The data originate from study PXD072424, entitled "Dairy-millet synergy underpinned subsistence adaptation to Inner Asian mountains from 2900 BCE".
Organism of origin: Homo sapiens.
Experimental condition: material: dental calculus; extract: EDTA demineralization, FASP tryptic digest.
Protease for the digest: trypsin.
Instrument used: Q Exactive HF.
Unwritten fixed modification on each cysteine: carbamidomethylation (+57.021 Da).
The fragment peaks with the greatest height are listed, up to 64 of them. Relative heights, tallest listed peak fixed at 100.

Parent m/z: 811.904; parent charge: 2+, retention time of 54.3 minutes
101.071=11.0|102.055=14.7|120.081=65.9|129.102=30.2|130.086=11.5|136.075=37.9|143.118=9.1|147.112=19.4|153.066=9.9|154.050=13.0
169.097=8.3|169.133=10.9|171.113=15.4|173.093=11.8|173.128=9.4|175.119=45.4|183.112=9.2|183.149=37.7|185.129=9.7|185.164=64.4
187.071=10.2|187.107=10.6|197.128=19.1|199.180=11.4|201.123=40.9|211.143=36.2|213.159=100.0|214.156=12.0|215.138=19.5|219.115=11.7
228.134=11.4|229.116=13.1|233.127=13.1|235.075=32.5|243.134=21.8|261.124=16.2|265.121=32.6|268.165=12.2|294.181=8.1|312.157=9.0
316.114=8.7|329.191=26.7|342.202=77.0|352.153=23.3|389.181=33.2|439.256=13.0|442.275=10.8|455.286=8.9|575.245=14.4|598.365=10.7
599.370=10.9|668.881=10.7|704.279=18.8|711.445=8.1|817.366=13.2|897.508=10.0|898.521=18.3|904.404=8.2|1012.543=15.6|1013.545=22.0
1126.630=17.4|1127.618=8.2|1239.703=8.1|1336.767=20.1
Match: VLELPYQGEELSM[Oxidation]V - 0.65
Ion assignments: imm. Q 101.071; imm. E 102.055; imm. Y 136.075; a(2) 185.164; y(2)-CH4SO 201.123; b(2) 213.159; y(2) 265.121; internal GEE 316.114; b(3) 342.202; y(3) 352.153; internal PYQ 389.181; b(4) 455.286; internal PYQGE 575.245